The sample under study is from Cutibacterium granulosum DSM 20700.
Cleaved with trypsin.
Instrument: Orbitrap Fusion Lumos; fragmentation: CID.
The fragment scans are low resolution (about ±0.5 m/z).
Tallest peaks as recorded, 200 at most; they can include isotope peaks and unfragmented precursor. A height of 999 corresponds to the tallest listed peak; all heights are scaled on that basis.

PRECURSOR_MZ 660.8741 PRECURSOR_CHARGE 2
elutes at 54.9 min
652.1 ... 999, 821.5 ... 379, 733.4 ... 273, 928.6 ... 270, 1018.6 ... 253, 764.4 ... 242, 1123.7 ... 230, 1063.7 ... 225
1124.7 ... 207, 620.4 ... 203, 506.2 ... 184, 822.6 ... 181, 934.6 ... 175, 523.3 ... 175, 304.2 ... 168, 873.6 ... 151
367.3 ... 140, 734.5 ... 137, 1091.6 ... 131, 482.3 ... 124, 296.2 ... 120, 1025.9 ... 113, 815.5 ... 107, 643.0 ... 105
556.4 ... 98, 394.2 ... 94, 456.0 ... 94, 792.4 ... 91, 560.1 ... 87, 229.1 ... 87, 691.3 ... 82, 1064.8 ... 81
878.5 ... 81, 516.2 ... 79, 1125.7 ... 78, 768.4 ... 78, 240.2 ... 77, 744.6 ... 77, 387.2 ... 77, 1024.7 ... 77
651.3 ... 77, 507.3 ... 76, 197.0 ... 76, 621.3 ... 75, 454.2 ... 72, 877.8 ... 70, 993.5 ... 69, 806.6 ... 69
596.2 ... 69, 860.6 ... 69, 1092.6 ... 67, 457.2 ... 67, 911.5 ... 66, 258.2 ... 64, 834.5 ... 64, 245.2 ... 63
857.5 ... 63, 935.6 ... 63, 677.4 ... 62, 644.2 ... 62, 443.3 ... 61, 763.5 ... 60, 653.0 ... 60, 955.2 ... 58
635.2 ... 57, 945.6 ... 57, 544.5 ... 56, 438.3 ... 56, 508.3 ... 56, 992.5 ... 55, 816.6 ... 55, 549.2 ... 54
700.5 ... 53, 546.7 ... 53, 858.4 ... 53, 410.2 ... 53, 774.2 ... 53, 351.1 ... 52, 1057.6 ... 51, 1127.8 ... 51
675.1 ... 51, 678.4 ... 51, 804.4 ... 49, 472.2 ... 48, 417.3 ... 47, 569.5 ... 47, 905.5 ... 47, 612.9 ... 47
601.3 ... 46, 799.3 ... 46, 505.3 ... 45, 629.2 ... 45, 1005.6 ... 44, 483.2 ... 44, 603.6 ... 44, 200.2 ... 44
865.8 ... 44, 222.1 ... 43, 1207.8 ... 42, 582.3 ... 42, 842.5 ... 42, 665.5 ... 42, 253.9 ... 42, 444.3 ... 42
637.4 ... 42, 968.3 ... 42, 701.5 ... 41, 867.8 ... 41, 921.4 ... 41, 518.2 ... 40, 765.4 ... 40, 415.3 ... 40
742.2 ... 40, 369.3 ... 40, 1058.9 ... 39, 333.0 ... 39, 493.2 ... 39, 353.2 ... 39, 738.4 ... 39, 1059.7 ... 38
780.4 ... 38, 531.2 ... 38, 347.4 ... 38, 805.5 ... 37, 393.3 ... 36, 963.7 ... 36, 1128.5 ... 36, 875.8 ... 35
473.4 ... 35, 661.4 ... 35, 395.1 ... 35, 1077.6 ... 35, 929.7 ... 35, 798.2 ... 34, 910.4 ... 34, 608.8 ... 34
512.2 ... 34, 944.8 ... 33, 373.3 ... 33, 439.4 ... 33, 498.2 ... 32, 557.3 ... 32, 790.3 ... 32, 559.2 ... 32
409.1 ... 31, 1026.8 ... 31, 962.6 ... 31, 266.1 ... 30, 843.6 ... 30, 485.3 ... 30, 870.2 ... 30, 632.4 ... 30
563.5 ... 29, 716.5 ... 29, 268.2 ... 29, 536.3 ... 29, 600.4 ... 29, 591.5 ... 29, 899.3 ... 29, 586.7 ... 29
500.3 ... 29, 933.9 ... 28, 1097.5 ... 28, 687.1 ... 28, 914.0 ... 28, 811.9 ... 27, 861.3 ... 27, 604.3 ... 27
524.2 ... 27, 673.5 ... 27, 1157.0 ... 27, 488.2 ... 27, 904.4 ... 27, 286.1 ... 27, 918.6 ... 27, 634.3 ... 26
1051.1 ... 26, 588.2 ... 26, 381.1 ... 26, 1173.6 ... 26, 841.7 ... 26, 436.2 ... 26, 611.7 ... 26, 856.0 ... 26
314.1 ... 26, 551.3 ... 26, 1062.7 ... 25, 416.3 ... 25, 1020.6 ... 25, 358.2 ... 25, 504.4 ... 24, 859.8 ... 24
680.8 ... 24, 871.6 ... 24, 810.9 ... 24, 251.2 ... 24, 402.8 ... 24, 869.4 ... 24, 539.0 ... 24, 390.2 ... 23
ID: EKEISLDFLVK
Confidence in the match: 99%
Modifications: none
Theoretical neutral mass: 1319.7337 Da
Matched intensity: 24%
Bonds covered: 7 of 10
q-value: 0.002
From protein: Transcription termination/antitermination protein NusA (nusA, U1F928)
Position in protein: 14-24
Taxon: Cutibacterium granulosum
Stretches of unproven order: E1-K2, L9-K11
Assigned peaks: y6 (734.5), y7 (821.5), y8 (934.6), y9 (1063.7), b2 (258.2), b4 (500.3), b6 (700.5), b7 (815.5), b8 (962.6), y2-NH3 (229.1), y6-H2O (716.5), y9-H2O^2 (523.3), b2-H2O (240.2), b3-H2O (369.3), b4-H2O (482.3), prec-H2O^2 (652.1), b4-H2O M+1 (483.2), b7 M+1 (816.6), y7 M+1 (822.6), y8 M+1 (935.6), y9 M+1 (1064.8)